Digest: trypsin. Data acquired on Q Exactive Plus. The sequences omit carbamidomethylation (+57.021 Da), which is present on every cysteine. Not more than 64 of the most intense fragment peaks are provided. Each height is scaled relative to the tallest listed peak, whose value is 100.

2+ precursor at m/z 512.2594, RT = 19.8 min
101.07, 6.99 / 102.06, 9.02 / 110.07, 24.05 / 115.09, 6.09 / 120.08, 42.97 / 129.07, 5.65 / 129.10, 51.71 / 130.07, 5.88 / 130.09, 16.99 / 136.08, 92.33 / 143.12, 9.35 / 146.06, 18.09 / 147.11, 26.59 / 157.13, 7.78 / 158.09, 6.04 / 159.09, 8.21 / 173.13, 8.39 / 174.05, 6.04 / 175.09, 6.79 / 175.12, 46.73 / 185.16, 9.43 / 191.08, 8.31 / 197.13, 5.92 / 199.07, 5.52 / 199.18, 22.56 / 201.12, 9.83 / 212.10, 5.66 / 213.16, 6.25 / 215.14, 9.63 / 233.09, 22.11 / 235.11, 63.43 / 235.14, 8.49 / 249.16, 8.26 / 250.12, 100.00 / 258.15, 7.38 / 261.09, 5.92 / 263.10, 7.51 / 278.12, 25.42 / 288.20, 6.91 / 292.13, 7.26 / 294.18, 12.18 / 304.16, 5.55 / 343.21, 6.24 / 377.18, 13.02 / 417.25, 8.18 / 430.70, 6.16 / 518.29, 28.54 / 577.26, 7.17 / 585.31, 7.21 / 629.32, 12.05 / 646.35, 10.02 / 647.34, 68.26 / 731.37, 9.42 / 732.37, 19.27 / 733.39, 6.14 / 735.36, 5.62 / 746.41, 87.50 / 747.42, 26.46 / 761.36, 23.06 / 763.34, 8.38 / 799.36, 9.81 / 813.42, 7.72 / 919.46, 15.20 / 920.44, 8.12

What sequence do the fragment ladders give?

With m/z 512.2594 and charge 2+, the precursor has a neutral mass of 1022.504 Da.

The y series goes from the C-terminus, and its starting value is water plus a proton (19.018):
y1 175.12: +156.10 = R
y2 304.16: +129.04 = E
y3 417.25: +113.09 = L/I
y4 518.29: +101.04 = T
y5 647.34: +129.05 = E
y6 746.41: +99.07 = V
Going from the last y ion to the whole peptide (MH+): 277.10 = a gap consistent with N + Y

Starting from a proton (1.007), the b series reads from the N-terminus:
b2 278.12: +277.11 = a gap consistent with N + Y
b3 377.18: +99.06 = V

From these steps alone: [277.11 Da]VETLER. Read L as L or I.

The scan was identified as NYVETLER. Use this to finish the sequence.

NY accounts for the 277.11 gap (calc. 277.106).
Total: 1022.503 Da calculated, 1022.504 Da from the precursor.

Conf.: 99%
Fragment matches:
102.06 imm(E)
136.08 imm(Y)
158.09 y1-NH3
175.12 y1
197.13 int. TL-H2O
215.14 int. TL
250.12 a2
261.09 b2-NH3
278.12 b2
304.16 y2
377.18 b3
417.25 y3
518.29 y4
629.32 y5-H2O
647.34 y5
746.41 y6